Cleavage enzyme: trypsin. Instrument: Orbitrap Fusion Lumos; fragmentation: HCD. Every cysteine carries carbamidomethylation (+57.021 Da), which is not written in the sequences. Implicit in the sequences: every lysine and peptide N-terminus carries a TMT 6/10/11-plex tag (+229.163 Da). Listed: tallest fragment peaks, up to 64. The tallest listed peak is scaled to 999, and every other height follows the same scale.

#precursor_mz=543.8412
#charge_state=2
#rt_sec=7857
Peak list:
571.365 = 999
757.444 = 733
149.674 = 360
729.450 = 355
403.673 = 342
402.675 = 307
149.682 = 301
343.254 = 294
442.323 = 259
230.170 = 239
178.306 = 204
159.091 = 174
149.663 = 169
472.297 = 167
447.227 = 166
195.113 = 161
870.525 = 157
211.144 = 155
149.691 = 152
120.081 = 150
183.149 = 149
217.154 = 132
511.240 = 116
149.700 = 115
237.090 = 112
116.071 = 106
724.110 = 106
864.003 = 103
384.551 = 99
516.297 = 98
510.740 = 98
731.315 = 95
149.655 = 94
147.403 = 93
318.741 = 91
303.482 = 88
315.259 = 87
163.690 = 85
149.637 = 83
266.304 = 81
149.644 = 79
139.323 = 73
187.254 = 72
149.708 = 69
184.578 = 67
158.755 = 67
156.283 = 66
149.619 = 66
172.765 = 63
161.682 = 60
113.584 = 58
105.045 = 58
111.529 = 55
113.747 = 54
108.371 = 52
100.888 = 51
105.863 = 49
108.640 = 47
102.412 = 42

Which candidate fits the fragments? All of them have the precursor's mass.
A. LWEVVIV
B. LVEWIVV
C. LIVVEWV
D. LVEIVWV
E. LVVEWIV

Candidate B, LVEWIVV.

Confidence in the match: 90%
Explained peaks: 571.365 b3, 757.444 b4, 729.450 a4, 343.254 b1, 442.323 b2, 230.170 whole tag, 159.091 imm. W, 870.525 b5, 217.154 y2, 315.259 a1